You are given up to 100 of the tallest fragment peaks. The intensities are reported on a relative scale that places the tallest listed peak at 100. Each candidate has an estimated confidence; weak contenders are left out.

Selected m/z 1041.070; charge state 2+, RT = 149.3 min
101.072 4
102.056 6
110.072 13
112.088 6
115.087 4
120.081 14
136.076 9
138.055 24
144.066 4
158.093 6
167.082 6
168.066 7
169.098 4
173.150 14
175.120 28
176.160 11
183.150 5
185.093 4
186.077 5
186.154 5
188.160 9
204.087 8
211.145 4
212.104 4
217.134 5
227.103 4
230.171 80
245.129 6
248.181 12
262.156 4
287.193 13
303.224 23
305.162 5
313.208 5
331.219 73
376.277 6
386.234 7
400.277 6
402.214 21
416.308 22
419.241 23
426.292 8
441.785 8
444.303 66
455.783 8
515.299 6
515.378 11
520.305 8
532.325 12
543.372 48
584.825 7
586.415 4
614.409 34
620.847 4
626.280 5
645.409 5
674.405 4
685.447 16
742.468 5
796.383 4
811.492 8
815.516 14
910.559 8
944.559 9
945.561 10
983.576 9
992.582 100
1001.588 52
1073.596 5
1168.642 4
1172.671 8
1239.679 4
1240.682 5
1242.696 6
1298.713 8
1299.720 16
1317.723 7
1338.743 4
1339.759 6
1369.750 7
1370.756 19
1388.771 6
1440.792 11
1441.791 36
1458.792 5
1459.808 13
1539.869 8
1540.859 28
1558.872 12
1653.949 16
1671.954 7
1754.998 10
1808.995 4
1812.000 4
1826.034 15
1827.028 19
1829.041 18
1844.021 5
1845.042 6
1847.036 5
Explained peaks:
- 175.120: y1 +R
- 419.241: y3 +PF
- 532.325: y4 +L
- 645.409: y5 +I
- 815.516: y7 +AV
- 944.559: y8 +E
- 1073.596: y9 +E
- 1172.671: y10 +V
- 331.219: b1 +[TMT6plex]-T
- 444.303: b2 +I
- 543.372: b3 +V
- 614.409: b4 +A
- 685.447: b5 +A
- 742.468: b6 +G
- 158.093: y1-NH3
- 305.162: y2-NH3
- 402.214: y3-NH3
- 515.299: y4-NH3
- 1298.713: y12-H3PO4
- 1369.750: y13-H3PO4
- 1440.792: y14-H3PO4
- 1539.869: y15-H3PO4
- 426.292: b2-H2O
- 811.492: b7-H3PO4
- 910.559: b8-H3PO4
- 1168.642: b10-H3PO4
- 1239.679: b11-H3PO4
- 1338.743: b12-H3PO4
- 303.224: a1
- 416.308: a2
- 515.378: a3
- 586.415: a4
- 102.056: immonium E
- 112.088: immonium R-NH3
- 120.081: immonium F
- 230.171: intact tag
- 945.561: y8 13C
- 1240.682: b11-H3PO4 13C
Ranking:
* [TMT6plex]-TIVAAGS[Phospho]VEEAVILPFR, confident, 99%
Modifications: a TMT 6/10/11-plex tag on the N-terminus and phosphorylation on S7 | Molecular formula: C89[13C]4H155N21[15N]O29P | Bond coverage: 14 of 16 | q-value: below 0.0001 | From protein: SH3 and multiple ankyrin repeat domains protein 2 (Shank2, Q80Z38) | Residues the ladder does not order: A11-V12, P15-F16

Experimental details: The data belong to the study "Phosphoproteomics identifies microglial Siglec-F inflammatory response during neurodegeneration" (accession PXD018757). The sample was sourced from Mus musculus. Sample details: method: TMT labelled, phosphopeptide enrichment, LC-MS/MS. The digestion used trypsin. How were the ions fragmented? By HCD.